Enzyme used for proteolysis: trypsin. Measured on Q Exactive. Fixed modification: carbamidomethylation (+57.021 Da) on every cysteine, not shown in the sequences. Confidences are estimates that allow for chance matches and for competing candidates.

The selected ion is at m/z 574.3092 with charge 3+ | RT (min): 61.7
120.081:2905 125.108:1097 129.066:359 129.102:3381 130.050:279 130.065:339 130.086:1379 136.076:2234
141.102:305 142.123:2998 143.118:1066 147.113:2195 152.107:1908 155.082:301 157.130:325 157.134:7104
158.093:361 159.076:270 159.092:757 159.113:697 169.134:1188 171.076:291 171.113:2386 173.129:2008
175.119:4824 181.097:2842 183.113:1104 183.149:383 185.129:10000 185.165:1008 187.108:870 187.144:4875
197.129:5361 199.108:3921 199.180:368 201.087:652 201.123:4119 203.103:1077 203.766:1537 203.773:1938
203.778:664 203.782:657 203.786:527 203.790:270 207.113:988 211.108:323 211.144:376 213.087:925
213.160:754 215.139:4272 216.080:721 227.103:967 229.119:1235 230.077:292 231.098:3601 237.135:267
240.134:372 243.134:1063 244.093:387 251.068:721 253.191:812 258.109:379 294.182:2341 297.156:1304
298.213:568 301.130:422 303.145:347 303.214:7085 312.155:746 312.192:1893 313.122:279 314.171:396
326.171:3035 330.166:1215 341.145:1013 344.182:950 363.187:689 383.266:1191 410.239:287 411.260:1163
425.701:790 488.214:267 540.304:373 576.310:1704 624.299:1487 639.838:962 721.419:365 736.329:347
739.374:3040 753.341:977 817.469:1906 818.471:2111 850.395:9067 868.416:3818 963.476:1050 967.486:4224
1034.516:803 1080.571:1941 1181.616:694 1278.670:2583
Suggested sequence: LTEVPTIVEYGTDKR, probability 0.99
Error: +0.8 ppm
Share of listed intensity explained: 36%
Bonds covered: 11 of 14
Precursor neutral mass: 1719.906 Da
Order not shown by the fragments: L1-T2, G11-D13
Peak identities:
- y1 +R, 175.119
- y2 +K, 303.214
- y5 +GTD, 576.310
- y6 +Y, 739.374
- y7 +E, 868.416
- y8 +V, 967.486
- y9 +I, 1080.571
- y10 +T, 1181.616
- y11 +P, 1278.670
- y11^2+, 639.838
- b2 +LT, 215.139
- b3 +E, 344.182
- b5 +VP, 540.304
- y1-NH3, 158.093
- b2-H2O, 197.129
- b3-H2O, 326.171
- a2, 187.144
- int(PTI-H2O), 294.182
- int(TEV-H2O), 312.155
- int(PTI), 312.192
- int(TEV), 330.166
- int(VPTI), 411.260
- imm Y, 136.076